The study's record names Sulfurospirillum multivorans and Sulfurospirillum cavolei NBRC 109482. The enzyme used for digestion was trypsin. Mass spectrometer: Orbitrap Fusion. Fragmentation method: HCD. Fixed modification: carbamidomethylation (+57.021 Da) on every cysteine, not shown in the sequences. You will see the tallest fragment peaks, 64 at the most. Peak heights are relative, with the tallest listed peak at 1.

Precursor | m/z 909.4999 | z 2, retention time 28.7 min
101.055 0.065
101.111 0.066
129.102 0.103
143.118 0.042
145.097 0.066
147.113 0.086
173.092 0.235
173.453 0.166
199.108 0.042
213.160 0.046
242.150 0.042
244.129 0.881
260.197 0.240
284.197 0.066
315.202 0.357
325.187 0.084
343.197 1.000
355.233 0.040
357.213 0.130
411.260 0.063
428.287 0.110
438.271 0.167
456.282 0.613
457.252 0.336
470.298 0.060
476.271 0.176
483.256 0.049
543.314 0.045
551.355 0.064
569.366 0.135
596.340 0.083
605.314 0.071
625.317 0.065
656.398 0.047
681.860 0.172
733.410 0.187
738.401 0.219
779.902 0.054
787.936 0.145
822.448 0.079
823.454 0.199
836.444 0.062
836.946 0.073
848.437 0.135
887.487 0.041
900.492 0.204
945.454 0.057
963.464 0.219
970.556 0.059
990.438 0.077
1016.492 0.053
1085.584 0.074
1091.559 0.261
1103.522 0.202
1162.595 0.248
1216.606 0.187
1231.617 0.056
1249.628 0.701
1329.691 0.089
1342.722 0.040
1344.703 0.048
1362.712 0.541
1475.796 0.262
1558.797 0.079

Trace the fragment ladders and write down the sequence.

The neutral mass of the precursor (m/z 909.4999, 2+) is 1816.985 Da.

The y series goes from the C-terminus, and its starting value is water plus a proton (19.018):
y1 147.113: +128.095 = K
y2 260.197: +113.084 = L/I
y4 476.271: +216.074 = a gap that could be D + T, or E + S
y5 605.314: +129.043 = E
y6 733.410: +128.096 = K
y7 848.437: +115.027 = D
y8 963.464: +115.027 = D
y9 1091.559: +128.095 = K
y10 1162.595: +71.036 = A
y11 1249.628: +87.033 = S
y12 1362.712: +113.084 = L/I
y13 1475.796: +113.084 = L/I
Spacing between the final y ion and MH+: 342.20 = a gap that could be R + W

b series (read from the N-terminus; start 1.007, a proton):
b2 173.092: +172.085 = a gap that could be A + T
b3 244.129: +71.037 = A
b4 343.197: +99.068 = V
b5 456.282: +113.085 = L/I
b6 569.366: +113.084 = L/I
b7 656.398: +87.032 = S
b? 970.556: +314.158 = a gap that could be K + W
b? 1085.584: +115.028 = D
b? 1342.722: +257.138 = a gap that could be E + K, or R + T
b? 1558.797: +216.075 = a gap that could be D + T, or E + S
Between the last b ion and the whole peptide (MH+ - H2O): 241.18 = a gap that could be K + L/I

Combined: (172.085 Da)AVLLSAKDDKE(216.075 Da)LK. These steps give only the mass of each gap. Each L may be isoleucine.

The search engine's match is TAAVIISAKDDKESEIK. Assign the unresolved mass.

- TA: calculated 172.085, observed 172.085
- SE: calculated 216.075, observed 216.075
Calculated mass 1816.978 Da; observed 1816.985 Da.

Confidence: secure, 99%
Interpreted peaks: y(1)-H2O 129.102 | a(2) 145.097 | y(1) 147.113 | b(2) 173.092 | int VI 213.160 | int AAV 242.150 | b(3) 244.129 | y(2) 260.197 | int AVI 284.197 | a(4) 315.202 | b(4)-H2O 325.187 | b(4) 343.197 | int AAVI 355.233 | a(5) 428.287 | b(5)-H2O 438.271 | b(5) 456.282 | y(4) 476.271 | b(6)-H2O 551.355 | b(6) 569.366 | y(5) 605.314 | y(11)²⁺ 625.317 | b(7) 656.398 | y(12)²⁺ 681.860 | y(6) 733.410 | y(13)²⁺ 738.401 | b(15)²⁺ 779.902 | y(14)²⁺ 787.936 | y(15)²⁺ 823.454 | b(16)²⁺ 836.444 | b(16)²⁺ M+1 836.946 | y(7) 848.437 | parent-H2O²⁺ 900.492 | y(8)-H2O 945.454 | y(8) 963.464 | b(10) 970.556 | b(11) 1085.584 | y(9) 1091.559 | y(10) 1162.595 | y(11)-H2O 1231.617 | y(11) 1249.628 | b(13) 1342.722 | y(12)-H2O 1344.703 | y(12) 1362.712 | y(13) 1475.796 | b(15) 1558.797